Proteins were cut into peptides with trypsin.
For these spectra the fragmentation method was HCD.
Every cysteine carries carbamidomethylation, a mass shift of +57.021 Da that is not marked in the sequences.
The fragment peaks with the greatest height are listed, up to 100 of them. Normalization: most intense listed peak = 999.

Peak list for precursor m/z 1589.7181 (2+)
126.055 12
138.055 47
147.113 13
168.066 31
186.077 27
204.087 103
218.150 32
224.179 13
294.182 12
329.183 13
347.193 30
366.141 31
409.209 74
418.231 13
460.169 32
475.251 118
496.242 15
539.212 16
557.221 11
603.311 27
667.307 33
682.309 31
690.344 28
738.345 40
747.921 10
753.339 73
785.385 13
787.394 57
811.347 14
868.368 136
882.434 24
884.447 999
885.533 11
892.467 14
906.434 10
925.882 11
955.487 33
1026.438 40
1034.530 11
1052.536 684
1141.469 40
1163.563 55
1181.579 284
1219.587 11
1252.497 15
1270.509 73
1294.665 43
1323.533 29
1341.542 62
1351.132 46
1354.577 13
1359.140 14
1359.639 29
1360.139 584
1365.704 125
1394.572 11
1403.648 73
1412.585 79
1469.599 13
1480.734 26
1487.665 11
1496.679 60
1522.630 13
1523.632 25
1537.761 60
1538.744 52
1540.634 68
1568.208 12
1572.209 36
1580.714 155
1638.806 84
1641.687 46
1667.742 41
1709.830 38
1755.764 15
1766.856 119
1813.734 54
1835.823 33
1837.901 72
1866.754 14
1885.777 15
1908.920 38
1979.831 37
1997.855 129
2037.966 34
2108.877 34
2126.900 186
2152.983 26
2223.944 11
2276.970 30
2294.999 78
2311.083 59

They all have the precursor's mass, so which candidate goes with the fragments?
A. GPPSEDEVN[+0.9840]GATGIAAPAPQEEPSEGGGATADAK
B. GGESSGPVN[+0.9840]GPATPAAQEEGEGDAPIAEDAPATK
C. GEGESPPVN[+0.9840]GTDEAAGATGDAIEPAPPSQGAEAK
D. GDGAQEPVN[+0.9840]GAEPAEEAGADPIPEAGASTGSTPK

Choice C, GEGESPPVN[+0.9840]GTDEAAGATGDAIEPAPPSQGAEAK. Matched b and y ions by option: 4 for A, 1 for B, 44 for C and 2 for D.

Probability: 0.99
Fragment matches:
y9: 884.447
y11: 1052.536
y29²⁺: 1360.139
y12: 1181.579
b23: 2126.900
parent-H2O²⁺: 1580.714
b9: 868.368
b22: 1997.855
y14: 1365.704
y19: 1766.856
y5: 475.251
y17: 1638.806
b15: 1412.585
b25: 2294.999
int(PPVN[+0.9840]): 409.209
b13: 1270.509
y30²⁺: 1403.648
b8: 753.339
y20: 1837.901
b17: 1540.634
b14: 1341.542
y16: 1537.761
y32²⁺: 1496.679
y25: 2311.083
y8: 787.394
y12-H2O: 1163.563
b20: 1813.734
y29-H2O²⁺: 1351.132
b18: 1641.687
y13: 1294.665
b12: 1141.469
b11: 1026.438
y21: 1908.920
y18: 1709.830
b22-H2O: 1979.831
b23-H2O: 2108.877
y22: 2037.966
y10: 955.487
b5: 460.169
y2: 218.150
y3: 347.193
b25-H2O: 2276.970
b14-H2O: 1323.533
y7: 690.344
y6: 603.311
y15: 1480.734
y23: 2152.983
b17-NH3: 1523.632
b6-H2O: 539.212
b13-H2O: 1252.497
b21-H2O: 1866.754
y4: 418.231
b16: 1469.599
y3-H2O: 329.183
y1: 147.113
b17-H2O: 1522.630
int(PPV): 294.182
y32-H2O²⁺: 1487.665
b6: 557.221
b24: 2223.944
y11-H2O: 1034.530
b15-H2O: 1394.572